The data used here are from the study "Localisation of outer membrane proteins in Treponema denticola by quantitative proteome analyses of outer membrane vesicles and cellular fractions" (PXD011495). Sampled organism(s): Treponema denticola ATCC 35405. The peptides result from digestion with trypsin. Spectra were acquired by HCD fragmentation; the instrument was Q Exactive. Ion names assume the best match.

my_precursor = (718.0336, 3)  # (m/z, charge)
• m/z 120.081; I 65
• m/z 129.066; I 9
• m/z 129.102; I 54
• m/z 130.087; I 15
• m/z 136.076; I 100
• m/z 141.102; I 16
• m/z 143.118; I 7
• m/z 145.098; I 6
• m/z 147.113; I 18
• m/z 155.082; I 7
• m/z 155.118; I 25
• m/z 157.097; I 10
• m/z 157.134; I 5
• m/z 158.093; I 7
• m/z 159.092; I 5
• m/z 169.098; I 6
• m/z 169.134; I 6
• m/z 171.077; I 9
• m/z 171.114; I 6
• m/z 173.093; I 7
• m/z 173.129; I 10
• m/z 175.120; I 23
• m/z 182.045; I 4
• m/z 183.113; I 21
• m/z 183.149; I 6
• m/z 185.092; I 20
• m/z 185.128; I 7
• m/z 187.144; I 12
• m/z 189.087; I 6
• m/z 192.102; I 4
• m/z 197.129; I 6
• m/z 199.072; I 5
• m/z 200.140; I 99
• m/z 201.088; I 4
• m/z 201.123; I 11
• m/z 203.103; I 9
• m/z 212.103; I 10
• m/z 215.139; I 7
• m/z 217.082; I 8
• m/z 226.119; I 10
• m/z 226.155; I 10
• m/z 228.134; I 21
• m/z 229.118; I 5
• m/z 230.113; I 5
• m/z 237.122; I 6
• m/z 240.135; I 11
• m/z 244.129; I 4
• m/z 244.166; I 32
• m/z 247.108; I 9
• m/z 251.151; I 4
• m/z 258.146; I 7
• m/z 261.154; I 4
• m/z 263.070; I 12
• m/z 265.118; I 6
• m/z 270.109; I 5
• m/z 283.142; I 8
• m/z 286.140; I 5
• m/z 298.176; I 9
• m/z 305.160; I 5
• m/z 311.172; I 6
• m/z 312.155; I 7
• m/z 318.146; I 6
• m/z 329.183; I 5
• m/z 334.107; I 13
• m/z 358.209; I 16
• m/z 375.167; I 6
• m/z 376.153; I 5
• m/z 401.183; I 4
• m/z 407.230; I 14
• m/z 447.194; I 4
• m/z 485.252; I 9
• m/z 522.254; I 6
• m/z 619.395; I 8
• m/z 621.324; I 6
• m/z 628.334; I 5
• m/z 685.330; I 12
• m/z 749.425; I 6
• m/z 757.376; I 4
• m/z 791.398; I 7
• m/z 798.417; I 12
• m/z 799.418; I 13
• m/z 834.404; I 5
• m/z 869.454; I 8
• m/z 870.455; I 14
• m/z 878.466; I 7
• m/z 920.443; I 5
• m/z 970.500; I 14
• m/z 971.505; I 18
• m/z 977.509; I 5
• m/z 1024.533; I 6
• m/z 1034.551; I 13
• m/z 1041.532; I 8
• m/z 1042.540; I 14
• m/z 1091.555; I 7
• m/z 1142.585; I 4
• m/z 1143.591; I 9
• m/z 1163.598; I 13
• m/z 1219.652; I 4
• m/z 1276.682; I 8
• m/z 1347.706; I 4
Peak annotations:
  136.076 imm Y
  200.140 a2
  129.102 y1-18
  244.166 y2
  228.134 b2
  147.113 y1
  130.087 y1-17
  407.230 y3
  1034.551 y9
  334.107 int DM(ox)A
  1163.598 y10
  226.155 y2-18
  1276.682 y11
  878.466 y7
  312.155 b3-17
  749.425 y6
  621.324 y5
  522.254 y4
  311.172 b3-18
  376.153 int IDM(ox)
  329.183 b3
  286.140 int EGV
  447.194 int IDM(ox)A
  757.376 b14-18^2
  1347.706 y12
Proposed peptide: NITTIDM(ox)ALEGVEKVDYPK - high, 99%
PTMs: oxidation on M7
Molecular formula: C94H154N22O33S
Calculated mass: 2151.0769 Da
Precursor mass error: +0.9 ppm
Explained intensity: 41%
Bonds covered: 13 of 18
Source protein: Pyruvate ferredoxin/flavodoxin oxidoreductase family protein (TDE_0665, Q73PY0)
Taxon: Treponema denticola
Neutral mass: 2151.079 Da
Order not shown by the fragments: N1-I2, T4-M7, G11-V12